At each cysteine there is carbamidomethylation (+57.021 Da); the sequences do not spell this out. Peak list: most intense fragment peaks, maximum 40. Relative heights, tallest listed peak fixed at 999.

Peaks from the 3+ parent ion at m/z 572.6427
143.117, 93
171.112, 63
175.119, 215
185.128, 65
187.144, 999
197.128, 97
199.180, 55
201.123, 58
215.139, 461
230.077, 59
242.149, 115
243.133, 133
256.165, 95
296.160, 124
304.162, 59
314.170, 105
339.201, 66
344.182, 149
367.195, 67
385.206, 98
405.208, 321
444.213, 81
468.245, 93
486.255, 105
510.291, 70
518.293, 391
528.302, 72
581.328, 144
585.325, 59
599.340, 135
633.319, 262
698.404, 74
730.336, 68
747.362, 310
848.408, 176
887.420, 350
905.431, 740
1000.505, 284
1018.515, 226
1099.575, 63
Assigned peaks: 143.12 (AV-CO internal); 171.11 (AV internal); 175.12 (y1); 185.13 (IA internal); 187.14 (a2); 197.13 (b2-H2O); 215.14 (b2); 230.08 (ND internal); 242.15 (AAV internal); 243.13 (LE internal); 256.17 (IAA internal); 296.16 (EIA-H2O internal); 304.16 (y2); 314.17 (EIA internal); 344.18 (b3); 385.21 (EIAA internal); 405.21 (y3); 444.21 (y8-H2O^2); 510.29 (b5-H2O); 518.29 (y4); 528.30 (b5); 581.33 (b6-H2O); 599.34 (b6); 633.32 (y5); 698.40 (b7); 730.34 (y6-NH3); 747.36 (y6); 848.41 (y7); 887.42 (y8-H2O); 905.43 (y8); 1000.51 (y9-H2O); 1018.52 (y9); 1099.58 (y10-H2O)
Rank 1: TLEIAAVLGTNDITER
Conf.: secure
Formula: C73H126N20O27; Precursor error: -2.2 ppm; Backbone bonds with an ion: 13 of 15; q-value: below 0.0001; Protein: Phosphoenolpyruvate-protein phosphotransferase (ptsI, P45595); Taxon: Streptococcus mutans; Order not shown by the fragments: T1-L2, I4-A5

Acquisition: This one is from Streptococcus mutans serotype C. Sample details: material: cytoplasmic membrane; medium: Terleckyj defined medium; genotype: sfp deletion. The digesting enzyme was trypsin. Spectra were acquired on Q Exactive HF.